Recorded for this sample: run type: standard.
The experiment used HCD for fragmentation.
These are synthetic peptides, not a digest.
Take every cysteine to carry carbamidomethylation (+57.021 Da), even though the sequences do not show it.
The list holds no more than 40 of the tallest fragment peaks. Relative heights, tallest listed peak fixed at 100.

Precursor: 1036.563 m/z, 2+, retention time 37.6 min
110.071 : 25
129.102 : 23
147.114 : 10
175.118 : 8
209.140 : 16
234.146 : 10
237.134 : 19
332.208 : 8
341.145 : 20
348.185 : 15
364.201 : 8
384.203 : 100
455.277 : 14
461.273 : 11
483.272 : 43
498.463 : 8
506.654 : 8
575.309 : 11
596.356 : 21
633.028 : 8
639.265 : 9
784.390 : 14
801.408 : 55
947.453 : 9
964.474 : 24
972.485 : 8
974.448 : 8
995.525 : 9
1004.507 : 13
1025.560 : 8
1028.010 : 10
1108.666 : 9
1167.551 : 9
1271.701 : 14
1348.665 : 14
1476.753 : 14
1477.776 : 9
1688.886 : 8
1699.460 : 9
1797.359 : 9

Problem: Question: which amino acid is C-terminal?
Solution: K, lysine.

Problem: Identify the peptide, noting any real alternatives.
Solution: FVHVLKGVDIYPENLNSK
Conf.: 0.99

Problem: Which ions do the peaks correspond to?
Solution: 384.203 b3 | 801.408 y7 | 483.272 b4 | 110.071 immonium H | 964.474 y8 | 129.102 y1-H2O | 596.356 b5 | 341.145 int. PEN | 237.134 int. VH | 209.140 int. VH-CO | 348.185 y3 | 1348.665 y12 | 1476.753 y13 | 455.277 a4 | 784.390 y7-NH3 | 1271.701 b11 | 575.309 y5 | 461.273 y4 | 147.114 y1 | 234.146 y2 | 1108.666 b10 | 947.453 y8-NH3

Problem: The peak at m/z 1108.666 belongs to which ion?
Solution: The ion at m/z 1108.666 is b10, corresponding to the first 10 residues (FVHVLKGVDI), charge 1+.

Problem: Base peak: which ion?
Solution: The ion observed at m/z 384.203 is b3. It represents the first 3 residues (FVH), charge 1+.

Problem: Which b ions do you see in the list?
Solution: b3, b4, b5, b10 and b11.